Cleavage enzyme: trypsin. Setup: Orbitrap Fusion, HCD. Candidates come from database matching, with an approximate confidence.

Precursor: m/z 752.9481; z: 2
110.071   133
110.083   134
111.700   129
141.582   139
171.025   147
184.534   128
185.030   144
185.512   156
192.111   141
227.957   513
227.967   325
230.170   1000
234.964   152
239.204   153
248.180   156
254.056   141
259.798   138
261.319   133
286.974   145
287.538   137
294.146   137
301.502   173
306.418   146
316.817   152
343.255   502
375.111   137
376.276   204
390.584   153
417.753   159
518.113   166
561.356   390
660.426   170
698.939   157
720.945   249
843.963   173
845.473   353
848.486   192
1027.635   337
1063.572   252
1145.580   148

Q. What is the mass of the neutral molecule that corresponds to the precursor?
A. M = (m/z − 1.00728) × 2 = 1503.882 Da.

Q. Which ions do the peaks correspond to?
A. 376.276 y1 +K(tmt); 561.356 y3 +GQ; 660.426 y4 +V; 848.486 y6 +GM; 1063.572 y8 +SQ; 343.255 b1 +(tmt)-L; 845.473 b6; 230.170 tag ion

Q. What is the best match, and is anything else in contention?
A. {"(tmt)-LVSQGMVGQK(tmt)": "secure, 99%"}

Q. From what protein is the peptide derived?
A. RuvB-like helicase 2 (rept, Q9V3K3), residues 37 to 46.

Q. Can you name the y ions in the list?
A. y1, y3, y4, y6 and y8.